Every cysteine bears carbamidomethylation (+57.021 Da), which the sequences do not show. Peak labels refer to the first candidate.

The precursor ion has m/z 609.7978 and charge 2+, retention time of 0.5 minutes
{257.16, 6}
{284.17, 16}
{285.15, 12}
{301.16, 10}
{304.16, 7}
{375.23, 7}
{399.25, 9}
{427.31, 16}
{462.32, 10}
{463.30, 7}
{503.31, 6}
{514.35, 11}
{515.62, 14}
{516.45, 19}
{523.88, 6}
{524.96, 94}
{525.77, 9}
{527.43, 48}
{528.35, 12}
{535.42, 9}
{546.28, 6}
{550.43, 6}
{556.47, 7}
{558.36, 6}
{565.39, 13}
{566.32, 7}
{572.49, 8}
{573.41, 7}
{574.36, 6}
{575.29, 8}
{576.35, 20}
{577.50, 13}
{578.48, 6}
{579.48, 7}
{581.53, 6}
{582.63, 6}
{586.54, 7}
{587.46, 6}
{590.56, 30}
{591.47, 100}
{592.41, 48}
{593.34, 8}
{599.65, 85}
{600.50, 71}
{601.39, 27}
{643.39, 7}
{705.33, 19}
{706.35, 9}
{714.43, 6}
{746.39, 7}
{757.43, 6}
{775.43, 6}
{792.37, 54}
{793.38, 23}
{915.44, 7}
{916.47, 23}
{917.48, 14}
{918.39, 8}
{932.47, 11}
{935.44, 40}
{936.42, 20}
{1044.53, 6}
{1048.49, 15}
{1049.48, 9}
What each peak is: y(2) +ER = 304.16, y(3) +A = 375.23, y(4) +S = 462.32, y(5) +N = 576.35, y(6) +E = 705.33, y(7) +S = 792.37, y(8) +E(+14.02) = 935.44, y(9) +I = 1048.49, y(9)++ = 524.96, b(3) +AVI = 284.17, b(4) +E(+14.02) = 427.31, b(5) +S = 514.35, b(6) +E = 643.39, b(7) +N = 757.43, b(9) +SA = 915.44, b(10) +E = 1044.53, y(5)-H2O = 558.36, y(7)-NH3 = 775.43, a(4) = 399.25, y(6) isotope = 706.35, y(7) isotope = 793.38, y(8) isotope = 936.42, y(9) isotope = 1049.48
Candidates, best first:
1. AVIE(+14.02)SENSAER | highly likely
Elemental formula: C49H83N15O21
Precursor error: -6.4 ppm
Residues whose order the peaks leave open: A1-V2

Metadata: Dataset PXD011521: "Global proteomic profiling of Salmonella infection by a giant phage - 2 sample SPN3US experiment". Protease: trypsin. For these measurements the instrument was LTQ Orbitrap Velos. Low-resolution MS/MS; allow 0.5 m/z on fragment masses.